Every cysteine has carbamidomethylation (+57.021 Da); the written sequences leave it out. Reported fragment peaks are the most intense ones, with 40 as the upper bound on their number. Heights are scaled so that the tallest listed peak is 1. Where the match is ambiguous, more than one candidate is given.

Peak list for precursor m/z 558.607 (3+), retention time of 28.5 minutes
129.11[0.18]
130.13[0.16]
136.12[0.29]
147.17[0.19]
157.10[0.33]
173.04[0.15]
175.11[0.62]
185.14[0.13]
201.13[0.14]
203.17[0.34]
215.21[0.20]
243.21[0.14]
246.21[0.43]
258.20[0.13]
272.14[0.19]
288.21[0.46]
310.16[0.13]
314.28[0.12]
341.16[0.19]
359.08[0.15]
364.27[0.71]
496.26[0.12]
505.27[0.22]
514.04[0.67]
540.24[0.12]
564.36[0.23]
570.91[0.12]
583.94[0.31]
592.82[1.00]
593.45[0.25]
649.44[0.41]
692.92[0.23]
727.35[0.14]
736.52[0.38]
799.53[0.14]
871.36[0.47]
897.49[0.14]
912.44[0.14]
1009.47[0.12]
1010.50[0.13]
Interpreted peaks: 157.10 -> y1-H2O; 175.11 -> y1; 185.14 -> b2-H2O; 203.17 -> b2; 272.14 -> b3-H2O; 288.21 -> y2; 359.08 -> b4-H2O; 364.27 -> b8-H2O^2+ or y6^2+; 496.26 -> y4-H2O; 514.04 -> y9^2+; 564.36 -> y10^2+; 592.82 -> y11^2+; 649.44 -> y12^2+; 692.92 -> y13^2+; 727.35 -> y6; 736.52 -> y14^2+; 912.44 -> y8-NH3; 1009.47 -> y9-NH3
First choice: SDSSLGTPSDGRPELR [0.99]
Mods: none
Elemental formula: C67H112N22O28
Bond coverage: 9 of 15
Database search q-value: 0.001
Cleavage: one end was not made by the enzyme
Stretches of unproven order: S1-D2, P8-D10, G11-E14

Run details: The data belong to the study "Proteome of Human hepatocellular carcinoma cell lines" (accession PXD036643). Organism(s): Homo sapiens. Sample conditions: run type: fraction series; strain: HCCLM3; material: cultured cells; health: hepatocellular carcinoma; medium: DMEM with 10% fetal bovine serum; extract: whole-cell lysate tryptic peptides, high-pH reversed-phase fractionated; fraction: 1. For digestion, trypsin was used. Mass spectrometer Q Exactive HF, fragmentation HCD. Low-resolution MS/MS; allow 0.5 m/z on fragment masses.